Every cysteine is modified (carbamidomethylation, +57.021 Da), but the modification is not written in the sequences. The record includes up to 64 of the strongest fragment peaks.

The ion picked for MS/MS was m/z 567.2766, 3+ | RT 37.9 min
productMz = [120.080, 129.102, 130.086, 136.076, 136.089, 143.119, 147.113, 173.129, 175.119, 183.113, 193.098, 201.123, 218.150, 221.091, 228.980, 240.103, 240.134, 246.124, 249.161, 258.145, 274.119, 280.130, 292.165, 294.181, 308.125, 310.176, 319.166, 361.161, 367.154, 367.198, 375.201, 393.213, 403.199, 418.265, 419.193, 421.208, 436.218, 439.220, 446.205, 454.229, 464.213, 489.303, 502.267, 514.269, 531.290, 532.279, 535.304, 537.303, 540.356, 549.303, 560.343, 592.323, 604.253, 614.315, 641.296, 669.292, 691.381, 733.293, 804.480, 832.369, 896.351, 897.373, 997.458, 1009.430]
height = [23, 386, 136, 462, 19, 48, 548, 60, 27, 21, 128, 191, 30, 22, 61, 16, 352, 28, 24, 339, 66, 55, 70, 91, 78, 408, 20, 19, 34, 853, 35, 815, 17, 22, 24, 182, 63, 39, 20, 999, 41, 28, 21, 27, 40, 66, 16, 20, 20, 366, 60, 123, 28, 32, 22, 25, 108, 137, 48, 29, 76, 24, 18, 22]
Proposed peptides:
- RGM(+15.99)ENEYIMAASLAK: 99%
Chemical formula: C71H118N20O24S2
Monoisotopic mass: 1698.8069 Da
Mass error: +0.6 ppm
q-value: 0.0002
Precursor neutral mass: 1698.808 Da
Assigned peaks:
147.113,y(1)
136.076,imm(Y)
129.102,y(1)-H2O
201.123,y(2)-NH3
733.293,b(6)
130.086,y(1)-NH3
691.381,y(7)
896.351,b(7)
560.343,y(6)
804.480,y(8)
367.154,b(6)++
218.150,y(2)
489.303,y(5)
604.253,b(5)
669.292,b(6)-CH4SO
418.265,y(4)
1009.430,b(8)
361.161,b(3)

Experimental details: Digestion was done with trypsin. Spectra from Orbitrap Exploris 480, fragmentation method HCD.